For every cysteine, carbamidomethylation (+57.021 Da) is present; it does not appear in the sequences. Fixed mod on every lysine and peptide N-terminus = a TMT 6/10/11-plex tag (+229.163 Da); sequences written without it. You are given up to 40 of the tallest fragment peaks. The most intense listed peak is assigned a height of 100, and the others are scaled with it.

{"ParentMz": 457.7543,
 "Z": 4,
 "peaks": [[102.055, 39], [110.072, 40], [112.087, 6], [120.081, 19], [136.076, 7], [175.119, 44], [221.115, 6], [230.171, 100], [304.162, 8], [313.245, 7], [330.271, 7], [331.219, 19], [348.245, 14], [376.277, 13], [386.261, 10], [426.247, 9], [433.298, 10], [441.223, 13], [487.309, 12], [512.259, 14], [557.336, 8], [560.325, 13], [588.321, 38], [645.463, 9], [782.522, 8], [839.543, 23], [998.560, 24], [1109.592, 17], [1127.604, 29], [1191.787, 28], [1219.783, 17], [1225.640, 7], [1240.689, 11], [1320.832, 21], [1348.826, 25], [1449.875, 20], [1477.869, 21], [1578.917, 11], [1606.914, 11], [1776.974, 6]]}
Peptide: TQELEKEAHER (very strong, 99%)
Modified residues: only the fixed ones | Precursor error: -0.6 ppm | Source protein: Centrosome-associated protein CEP250 (CEP250, Q9BV73) | Residues: 253-263 | Residues the ladder does not order: Q2-E3, K6-E7
Ion assignments: cleaved tag (230.171); y1 (175.119); immonium H (110.072); immonium E (102.055); b3 (588.321); y7 (1127.604); y6 (998.560); b1 (331.219); y7-H2O (1109.592); y4 (512.259); y3 (441.223); a3 (560.325); y8 (1240.689); y2 (304.162); y3 2+ (221.115); immonium R-NH3 (112.087)

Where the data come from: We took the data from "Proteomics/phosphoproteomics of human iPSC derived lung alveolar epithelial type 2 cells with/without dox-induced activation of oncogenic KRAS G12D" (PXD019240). Species sampled: Homo sapiens. Recorded for this sample: strain: iPSC line with NKX2-1 GFP and SFTPC tdTomato reporters; material: iPSC-derived alveolar epithelial type 2 cells; genotype: doxycycline-inducible KRAS G12D in AAVS1; extract: whole proteome; tmt mix: doxycycline vs vehicle. The digest was prepared with trypsin. Source instrument: Q Exactive HF-X. Note that fragments of known charge are reported as if singly charged.